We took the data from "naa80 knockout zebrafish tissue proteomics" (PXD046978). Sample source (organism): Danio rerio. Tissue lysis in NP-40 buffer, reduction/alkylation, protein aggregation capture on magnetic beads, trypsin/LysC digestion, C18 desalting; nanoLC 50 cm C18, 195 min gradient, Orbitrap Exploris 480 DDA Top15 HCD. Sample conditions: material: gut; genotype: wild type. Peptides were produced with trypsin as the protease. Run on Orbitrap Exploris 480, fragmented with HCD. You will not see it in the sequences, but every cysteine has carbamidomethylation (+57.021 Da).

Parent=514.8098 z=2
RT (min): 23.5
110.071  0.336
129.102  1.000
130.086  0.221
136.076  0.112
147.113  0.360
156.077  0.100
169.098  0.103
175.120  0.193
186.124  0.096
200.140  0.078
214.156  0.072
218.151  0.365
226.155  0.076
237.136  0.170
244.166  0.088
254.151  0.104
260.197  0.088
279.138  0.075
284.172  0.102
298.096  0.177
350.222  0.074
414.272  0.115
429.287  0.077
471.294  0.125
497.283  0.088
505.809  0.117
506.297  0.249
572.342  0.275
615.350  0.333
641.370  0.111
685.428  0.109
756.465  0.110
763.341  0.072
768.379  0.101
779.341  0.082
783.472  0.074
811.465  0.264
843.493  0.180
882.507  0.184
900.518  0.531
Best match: KGSAITGPVAK
Match confidence: 99%
Formula: C45H81N13O14
Calculated monoisotopic mass: 1027.6026 Da
Error: +2.4 ppm
Intensity explained: 69%
Bonds covered: 9 of 10
Protein: Large ribosomal subunit protein uL14 (rpl23, Q6PC14)
Residues: 113-123
Species: Danio rerio
Peak annotations: 129.102 (y1-H2O) | 900.518 (y10) | 218.151 (y2) | 147.113 (y1) | 615.350 (b7) | 572.342 (y6) | 811.465 (b9) | 506.297 (parent-NH3^2+) | 130.086 (y1-NH3) | 882.507 (b10) | 843.493 (y9) | 471.294 (y5) | 505.809 (parent-H2O^2+) | 414.272 (y4) | 756.465 (y8) | 685.428 (y7) | 254.151 (int. GPV) | 169.098 (b2-NH3) | 186.124 (b2) | 200.140 (y2-H2O) | 783.472 (a9)